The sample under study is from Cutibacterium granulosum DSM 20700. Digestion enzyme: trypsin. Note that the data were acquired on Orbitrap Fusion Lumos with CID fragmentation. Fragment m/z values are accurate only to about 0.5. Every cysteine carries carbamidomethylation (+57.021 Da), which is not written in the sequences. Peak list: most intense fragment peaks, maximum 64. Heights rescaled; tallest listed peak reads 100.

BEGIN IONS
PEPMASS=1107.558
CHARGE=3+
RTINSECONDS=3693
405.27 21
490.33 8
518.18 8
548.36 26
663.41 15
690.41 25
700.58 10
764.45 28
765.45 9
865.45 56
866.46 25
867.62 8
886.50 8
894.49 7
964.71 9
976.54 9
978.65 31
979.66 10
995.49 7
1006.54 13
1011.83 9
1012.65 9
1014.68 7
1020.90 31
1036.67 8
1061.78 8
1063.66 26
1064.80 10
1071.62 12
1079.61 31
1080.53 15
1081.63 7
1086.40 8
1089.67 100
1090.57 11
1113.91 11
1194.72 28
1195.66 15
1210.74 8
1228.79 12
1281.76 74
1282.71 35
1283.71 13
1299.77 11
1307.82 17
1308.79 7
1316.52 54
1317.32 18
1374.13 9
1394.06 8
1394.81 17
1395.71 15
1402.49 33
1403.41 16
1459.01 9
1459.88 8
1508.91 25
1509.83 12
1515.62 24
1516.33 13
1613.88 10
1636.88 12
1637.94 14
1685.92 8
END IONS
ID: YQLLGDPVQVADKDAAGANLSDTLTTDGTATAK (near certain)
Molecular formula: C141H230N38O54
Calculated mass: 3319.6420 Da
Bond coverage: 20 of 32
Order taken from the database: Y1-Q2, P7-V8, V10-D12, K13-A15, G17-A18, G28-K33
Peak labels:
1281.76  y(13)
865.45  y(9)
1316.52  y(27)^2
1282.71  y(13) 13C
1402.49  y(29)^2
1020.90  b(20)^2
1079.61  y(11)
978.65  y(10)
764.45  y(8)
1194.72  y(12)
548.36  y(6)
1508.91  y(15)
866.46  y(9) 13C
690.41  b(6)
1515.62  y(31)^2
405.27  b(3)
1394.81  y(14)
1395.71  y(14) 13C
1080.53  y(11) 13C
1195.66  y(12) 13C
663.41  y(7)
1637.94  y(17) 13C
1228.79  b(24)^2
1636.88  y(17)
1509.83  y(15) 13C
1299.77  b(12)
1613.88  b(15)
979.66  y(10) 13C
1459.01  y(30)^2
1011.83  y(21)^2 or b(20)-18^2
765.45  y(8) 13C
1374.13  y(28)^2
886.50  b(8)
1061.78  y(11)-18
1014.68  b(9)